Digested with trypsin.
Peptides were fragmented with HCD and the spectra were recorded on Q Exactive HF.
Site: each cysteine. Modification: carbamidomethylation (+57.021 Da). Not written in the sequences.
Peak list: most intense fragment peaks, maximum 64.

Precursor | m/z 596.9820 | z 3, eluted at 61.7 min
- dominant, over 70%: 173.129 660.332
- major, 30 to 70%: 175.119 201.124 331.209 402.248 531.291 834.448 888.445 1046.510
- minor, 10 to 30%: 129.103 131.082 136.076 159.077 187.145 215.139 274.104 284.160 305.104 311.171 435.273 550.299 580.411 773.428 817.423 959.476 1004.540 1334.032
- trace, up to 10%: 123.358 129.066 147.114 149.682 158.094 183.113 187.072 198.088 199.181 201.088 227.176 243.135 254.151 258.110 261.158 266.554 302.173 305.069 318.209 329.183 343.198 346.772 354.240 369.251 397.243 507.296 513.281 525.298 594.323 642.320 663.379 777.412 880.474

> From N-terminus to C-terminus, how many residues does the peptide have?
A total of 17 residues.

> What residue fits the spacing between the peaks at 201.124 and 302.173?
It works out to 101.049, which fits threonine (T) (residue mass 101.048).

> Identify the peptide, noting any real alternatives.
TVTIQSISADIEEAGVR (secure, 99%)

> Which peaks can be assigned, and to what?
mz,ion
129.07,int AG
131.08,int SA-28
158.09,y1-17
159.08,int SA
173.13,a2
175.12,y1
183.11,b2-18
187.07,int AD
187.15,int TI-28
201.09,int EA
201.12,b2
215.14,int TI
243.14,int IE
258.11,int EAG
274.10,int SAD
284.16,b3-18
302.17,b3
311.17,int IQS-18
329.18,int IQS
331.21,y3
343.20,int TIQ
397.24,b4-18
402.25,y4
513.28,y5-18
525.30,b5-18
531.29,y5
642.32,y6-18
660.33,y6
773.43,y7
888.45,y8
959.48,y9
1046.51,y10

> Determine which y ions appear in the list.
y1, y3, y4, y5, y6, y7, y8, y9 and y10.

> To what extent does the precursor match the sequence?
With a calculated m/z of 596.9828, the error comes to -1.3 ppm.

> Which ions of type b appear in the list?
b2 and b3.

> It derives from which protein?
Septin-type G domain-containing protein (SMACR_00919, A0A8S8ZRU6), residues 125 to 141.